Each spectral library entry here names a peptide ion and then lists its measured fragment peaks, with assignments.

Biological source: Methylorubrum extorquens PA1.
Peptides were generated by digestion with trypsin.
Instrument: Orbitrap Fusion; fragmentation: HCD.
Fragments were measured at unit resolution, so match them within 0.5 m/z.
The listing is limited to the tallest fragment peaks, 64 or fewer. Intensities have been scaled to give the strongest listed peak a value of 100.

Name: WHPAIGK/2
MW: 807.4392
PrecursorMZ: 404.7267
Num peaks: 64
110.19 11 imm H
120.13 5
129.13 38 y1-H2O
130.16 22
141.16 8
147.20 22 y1
151.06 5
155.06 5
159.03 38
160.09 6
166.02 19
169.08 50
170.16 11
171.14 7
172.17 6
175.15 13
186.14 16 y2-H2O
187.19 8
195.11 26
204.17 30 y2
224.16 42
225.14 19
234.10 6
235.03 8
253.05 10
263.14 5
266.98 8
279.16 7
282.14 17
296.12 23 a2
302.88 6
307.04 43
308.05 13
311.39 12
312.29 6
317.11 41 y3
324.14 100 b2
325.23 14
339.34 15
340.11 7
352.66 13
355.46 6
359.11 6
372.52 5
378.17 6
381.13 18
382.15 5
387.37 9
388.23 15 y4
396.11 22
396.79 8
420.83 7
442.31 32
446.32 5
467.26 6 y5-H2O
475.15 6
485.32 86 y5
486.42 19 y5 13C
492.18 5 b4
560.34 10
561.38 5
588.31 5
604.36 6 y6-H2O
645.37 7
Estimated confidence: 0.99

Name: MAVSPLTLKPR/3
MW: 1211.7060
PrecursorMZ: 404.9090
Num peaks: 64
120.22 34
129.23 11
130.19 35
143.16 23
157.12 11 y1-H2O
158.04 4
159.07 8
171.11 13
175.08 52 y1 or a2
183.20 20
184.16 4
185.14 11 b2-H2O
187.11 6
203.12 27 b2
211.11 15
231.30 5
257.09 5
268.16 5
272.15 25 y2
280.13 8
294.23 7
298.40 11
300.17 5 b6^2
302.06 5 b3
307.60 10 y5^2
312.25 6
330.21 5
347.20 6
355.10 5
364.33 13 y6^2
381.09 5
387.58 5
396.79 17
399.29 9
400.16 16 y3
412.89 100 y7^2
416.16 4
438.35 7
445.21 5
447.82 6
456.46 57 y8^2
461.44 6
462.27 8 b9-H2O^2
468.74 5
484.33 4
494.40 8
497.36 4
505.82 10 y9^2
513.41 27 y4
514.38 8 y4 13C
531.50 9
541.33 7 y10^2
549.30 10
614.41 69 y5
615.46 28 y5 13C
650.24 4
668.36 10
678.39 9
696.34 22
727.58 30 y6
728.57 16 y6 13C
824.57 28 y7
825.60 14 y7 13C
911.63 12 y8
Estimated confidence: 0.99

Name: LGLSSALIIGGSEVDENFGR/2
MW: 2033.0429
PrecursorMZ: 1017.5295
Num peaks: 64
227.28 19
228.03 21
376.57 42
378.92 31
394.37 22
398.20 21
420.81 18
442.40 22
453.56 21
460.03 17
472.20 31
483.27 23
493.34 41 y4
501.21 30
511.24 71 b6-H2O
514.06 24
518.61 26
524.19 19
529.23 42 b6
579.03 21
597.44 31
606.46 24
614.28 34
615.38 18
622.25 18 y5
624.38 31 b7-H2O
642.41 85 b7
643.42 20 b7 13C
654.25 24
660.51 21
691.48 22
710.48 42
717.15 27
719.93 21
737.39 68 y6
738.47 31 y6 13C
755.71 77 b8
756.40 27
837.62 20
841.04 21
880.27 29
889.58 28
965.32 29 y8
972.05 23
989.29 22
993.40 37
1008.92 24 precursor-H2O^2
1013.87 29
1052.66 38 y9
1059.14 30
1109.63 43 y10
1110.48 34 y10 13C
1111.42 29
1138.33 25
1165.22 22
1166.65 72 y11
1167.58 100
1168.64 24
1202.38 25
1279.51 82 y12
1280.63 78 y12 13C
1307.62 21
1393.78 48
1506.91 21
Estimated confidence: 0.99

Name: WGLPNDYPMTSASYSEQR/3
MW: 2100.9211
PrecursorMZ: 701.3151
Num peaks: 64
130.28 20
136.13 63 imm Y
169.13 24
175.12 27 y1
199.17 27
201.22 36
215.13 21
227.24 60
241.86 20
243.84 57
244.85 23
272.12 44
303.27 40 y2
369.21 21
376.23 33
400.42 23
411.81 27
441.34 58
455.22 28
491.11 21
519.42 77 y4
520.23 26 y4 13C
540.60 37
543.07 22
547.50 62
548.43 30
558.34 25
568.28 20 b5
593.74 20
629.26 22 y11^2
638.46 19
640.13 23
659.39 21
662.63 23
677.38 21
682.49 48 y5
683.35 19
689.44 42
696.34 18
697.06 24
731.23 19
742.59 69
769.40 100 y6
770.31 19 y6 13C
773.60 28
779.83 19
808.32 32
823.79 22
845.57 32
846.43 44 b7
847.59 50
855.87 22
857.36 27
891.15 20
899.01 22
927.51 42 y8
928.52 26 y8 13C
944.46 23
954.27 19
979.95 26
980.61 25
1029.51 29
1041.71 19
1238.55 27
Estimated confidence: 0.99